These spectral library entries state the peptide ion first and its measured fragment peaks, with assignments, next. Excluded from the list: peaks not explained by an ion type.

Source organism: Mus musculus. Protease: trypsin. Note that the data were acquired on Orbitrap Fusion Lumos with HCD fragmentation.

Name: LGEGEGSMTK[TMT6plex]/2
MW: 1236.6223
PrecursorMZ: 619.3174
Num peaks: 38
143.118 5 a2
159.076 7 int. GE-CO
169.061 6 int. GE-H2O
171.113 15 b2
187.071 32 int. GE
226.082 1 int. GEG-H2O
230.170 20 tag ion
244.093 22 int. GEG
256.093 2 int. EGS-H2O
272.160 2 a3
274.103 2 int. EGS
282.145 2 b3-H2O
298.104 5 int. EGE-H2O
300.155 5 b3
316.114 2 int. EGE
357.177 3 b4
367.707 4 y5-H2O²⁺
373.136 4 int. GEGE
376.276 41 y1
459.313 3 y2-H2O
460.739 2 y7-H2O²⁺
477.323 68 y2
525.231 1 b6-H2O
590.353 3 y3-H2O
608.364 48 y3
612.263 1 b7-H2O
677.384 4 y4-H2O
695.396 37 y4
734.406 8 y5-H2O
752.417 100 y5
863.449 4 y6-H2O
881.459 15 y6
920.469 4 y7-H2O
938.480 32 y7
1049.512 2 y8-H2O
1067.522 3 y8
1106.531 1 y9-H2O
1124.545 8 y9
Probability correct: 0.99

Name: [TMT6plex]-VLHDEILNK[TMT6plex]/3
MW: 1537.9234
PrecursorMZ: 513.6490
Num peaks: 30
217.082 2 int. DE-CO
223.156 6 int. LH-CO
230.171 34 tag ion
243.134 2 int. EI
245.077 4 int. DE
251.151 15 int. LH
253.094 3 int. HD
290.195 26 b3²⁺
301.244 4 a1
329.239 15 b1
347.709 83 b4²⁺
359.250 2 y1-NH3
376.277 100 y1
403.225 3 b5-H2O²⁺
412.230 57 b5²⁺
414.329 3 a2
442.324 49 b2
468.773 5 b6²⁺
473.293 6 y2-NH3
490.320 43 y2
551.388 3 a3
579.383 8 b3
586.378 2 y3-NH3
603.404 38 y3
694.410 10 b4
716.488 7 y4
795.458 3 a5
823.453 9 b5
845.531 2 y5
960.559 2 y6
Probability correct: 0.99

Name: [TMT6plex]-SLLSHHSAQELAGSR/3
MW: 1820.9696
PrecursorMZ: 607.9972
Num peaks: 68
158.093 4 y1-NH3
175.119 7 y1
197.104 3 int. SH-CO
200.103 1 int. AQ
207.088 2 int. SH-H2O
225.098 11 int. SH
230.170 5 tag ion
245.125 2 y2-NH3
247.131 1 int. HH-CO
258.109 2 int. QE
275.126 2 int. HH
287.136 1 int. SAQ
289.208 2 a1
296.136 1 int. HSA
302.146 4 y3-NH3
317.203 9 b1
319.173 3 y3
329.146 2 int. AQE
371.193 2 int. QEL
373.184 3 y4-NH3
375.230 1 b5-H2O²⁺
384.235 2 b5²⁺
390.210 7 y4
402.292 6 a2
412.277 1 b2-H2O
416.178 5 int. SAQE
424.195 1 int. HSAQ
430.287 23 b2
442.231 1 int. AQEL
452.765 6 b6²⁺
486.268 2 y5-NH3
487.275 8 b7-H2O²⁺
496.281 9 b7²⁺
503.295 14 y5
515.377 6 a3
519.261 11 y10-H2O²⁺
522.794 4 b8-H2O²⁺
528.266 8 y10²⁺
531.800 3 b8²⁺
543.371 38 b3
586.823 2 b9-H2O²⁺
595.829 5 b9²⁺
601.995 8 parent-H2O³⁺
602.409 8 a4
612.393 19 b4-H2O
614.327 2 y6-H2O
630.403 72 b4
632.337 12 y6
651.344 3 b10-H2O²⁺
660.350 8 b10²⁺
716.892 2 b11²⁺
739.468 33 a5
742.385 3 y7-H2O
743.369 5 y7-NH3
749.452 15 b5-H2O
760.396 18 y7
767.462 43 b5
813.422 2 y8-H2O
814.406 1 y8-NH3
831.433 42 y8
900.455 9 y9-H2O
901.442 4 y9-NH3
918.465 100 y9
1037.513 4 y10-H2O
1038.503 2 y10-NH3
1055.523 18 y10
1192.582 2 y11
1279.615 2 y12
Probability correct: 0.99

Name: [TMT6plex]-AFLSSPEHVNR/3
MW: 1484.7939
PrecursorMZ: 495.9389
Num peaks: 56
120.081 8 imm F
157.097 2 int. SP-CO
158.093 1 y1-NH3
175.119 16 y1
185.092 2 int. SP
199.108 9 int. PE-CO
209.140 8 int. HV-CO
227.103 5 int. PE
230.170 16 tag ion
237.135 11 int. HV
249.098 8 int. EH-H2O
263.149 24 y4²⁺
267.109 6 int. EH
272.136 9 y2-NH3
273.213 9 a1
289.162 15 y2
301.208 40 b1
318.665 4 y5-H2O²⁺
327.670 2 y5²⁺
348.167 2 int. EHV-H2O
351.178 1 int. HVN
364.162 8 int. PEH
366.178 4 int. EHV
371.204 5 y3-NH3
376.196 11 y6²⁺
388.231 35 y3
419.713 2 y7²⁺
420.281 16 a2
448.276 100 b2
463.230 4 y8²⁺
508.263 9 y4-NH3
525.290 63 y4
533.365 12 a3
549.794 1 b8²⁺
561.360 59 b3
577.273 2 int. PEHVN
620.397 10 a4
630.382 43 b4-H2O
636.321 12 y5-H2O
637.304 3 y5-NH3
648.392 47 b4
654.332 34 y5
707.429 16 a5
717.413 25 b5-H2O
733.374 2 y6-H2O
734.359 6 y6-NH3
735.424 26 b5
751.385 52 y6
820.406 2 y7-H2O
821.390 1 y7-NH3
838.416 10 y7
907.436 2 y8-H2O
925.448 13 y8
933.523 6 a7
961.519 11 b7
1038.531 3 y9
Probability correct: 0.99